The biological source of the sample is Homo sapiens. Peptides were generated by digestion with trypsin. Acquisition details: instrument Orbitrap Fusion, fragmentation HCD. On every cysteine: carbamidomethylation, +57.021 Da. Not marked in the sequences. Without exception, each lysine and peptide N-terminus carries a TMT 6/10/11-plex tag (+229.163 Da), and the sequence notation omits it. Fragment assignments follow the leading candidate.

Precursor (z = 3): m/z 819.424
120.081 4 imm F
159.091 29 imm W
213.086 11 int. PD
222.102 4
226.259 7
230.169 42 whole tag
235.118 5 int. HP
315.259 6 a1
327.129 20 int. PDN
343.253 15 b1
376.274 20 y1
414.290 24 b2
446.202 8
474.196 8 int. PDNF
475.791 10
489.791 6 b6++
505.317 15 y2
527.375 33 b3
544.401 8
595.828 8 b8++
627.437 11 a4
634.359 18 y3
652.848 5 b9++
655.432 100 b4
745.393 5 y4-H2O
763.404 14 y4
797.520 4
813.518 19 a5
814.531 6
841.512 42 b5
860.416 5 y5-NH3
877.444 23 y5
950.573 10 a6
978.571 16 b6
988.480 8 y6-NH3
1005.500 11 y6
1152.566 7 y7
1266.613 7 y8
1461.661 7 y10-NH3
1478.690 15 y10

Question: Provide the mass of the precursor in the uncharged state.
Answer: In daltons, 2455.250, from (m/z − 1.00728) × 3.

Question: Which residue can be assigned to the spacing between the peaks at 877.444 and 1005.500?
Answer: They sit 128.056 apart, and that matches glutamine (Q) (residue mass 128.059).

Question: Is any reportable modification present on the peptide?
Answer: Nope.

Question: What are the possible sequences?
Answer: {"LALQWHPDNFQNEEEK": "confident"}

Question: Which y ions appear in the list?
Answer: y1, y2, y3, y4, y5, y6, y7, y8 and y10.

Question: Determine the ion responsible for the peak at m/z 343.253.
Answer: The signal at m/z 343.253 is annotated b1: the first residue (L), charge 1+.